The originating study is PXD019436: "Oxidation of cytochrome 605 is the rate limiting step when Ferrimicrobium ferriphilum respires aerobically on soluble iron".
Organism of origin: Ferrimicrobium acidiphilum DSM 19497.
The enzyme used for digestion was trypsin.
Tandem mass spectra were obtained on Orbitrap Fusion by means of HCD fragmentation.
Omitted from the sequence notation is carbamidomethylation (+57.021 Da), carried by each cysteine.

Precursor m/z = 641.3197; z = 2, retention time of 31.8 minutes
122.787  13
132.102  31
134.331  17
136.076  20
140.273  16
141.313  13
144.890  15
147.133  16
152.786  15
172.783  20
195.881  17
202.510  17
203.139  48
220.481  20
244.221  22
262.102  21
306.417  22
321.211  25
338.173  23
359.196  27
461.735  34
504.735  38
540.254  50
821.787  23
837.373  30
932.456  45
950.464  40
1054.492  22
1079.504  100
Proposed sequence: APEIHSDSLEAL - likely, 80%
Neutral mass: 1280.625 Da
Peak assignments:
m/z 1079.504: b10
m/z 540.254: b10++
m/z 203.139: y2
m/z 950.464: b9
m/z 132.102: y1
m/z 837.373: b8